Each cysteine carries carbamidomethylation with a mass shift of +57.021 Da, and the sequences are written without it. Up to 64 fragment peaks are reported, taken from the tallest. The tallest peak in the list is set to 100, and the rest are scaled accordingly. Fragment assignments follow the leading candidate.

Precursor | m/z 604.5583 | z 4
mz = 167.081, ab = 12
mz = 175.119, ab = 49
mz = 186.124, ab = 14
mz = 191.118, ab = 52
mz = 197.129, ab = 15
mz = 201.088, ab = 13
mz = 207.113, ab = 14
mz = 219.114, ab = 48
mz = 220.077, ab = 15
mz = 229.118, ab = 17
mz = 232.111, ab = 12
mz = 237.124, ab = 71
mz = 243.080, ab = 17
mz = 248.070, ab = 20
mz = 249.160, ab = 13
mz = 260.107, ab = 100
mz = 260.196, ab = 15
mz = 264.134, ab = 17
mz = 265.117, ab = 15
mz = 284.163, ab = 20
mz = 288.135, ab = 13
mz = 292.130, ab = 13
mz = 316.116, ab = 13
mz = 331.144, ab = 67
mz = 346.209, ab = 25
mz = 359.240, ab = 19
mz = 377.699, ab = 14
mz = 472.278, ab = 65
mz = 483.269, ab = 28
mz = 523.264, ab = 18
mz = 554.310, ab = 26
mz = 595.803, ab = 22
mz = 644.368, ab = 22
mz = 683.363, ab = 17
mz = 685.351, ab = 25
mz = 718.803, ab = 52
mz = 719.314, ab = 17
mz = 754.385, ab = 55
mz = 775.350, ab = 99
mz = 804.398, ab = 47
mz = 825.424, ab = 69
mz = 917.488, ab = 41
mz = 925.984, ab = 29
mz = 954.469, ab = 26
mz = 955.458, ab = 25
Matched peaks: y3+ +AQK 346.209; y4+ +H 483.269; y5+ +A 554.310; y7+ +AE 754.385; y7++ 377.699; y8+ +A 825.424; y9+ +E 954.469; y18++ 925.984; b2+ +MQ 260.107; b3+ +A 331.144; b2-NH3+ 243.080; a2+ 232.111
Best match: MQAFSPASSKVDLVEAAEAHAQK [90%]
Formula: C104H167N29O35S
Calculated monoisotopic mass: 2414.1900 Da
Precursor mass error: +5.8 ppm
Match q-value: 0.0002
Measured neutral mass: 2414.204 Da

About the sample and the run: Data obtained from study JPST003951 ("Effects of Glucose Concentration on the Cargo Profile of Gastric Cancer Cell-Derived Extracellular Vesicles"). The sample was prepared from Mus musculus. Sample details: strain: GAN-KP gastric cancer cells; material: extracellular vesicles from conditioned medium. enzyme=trypsin. Acquisition was done on Q Exactive.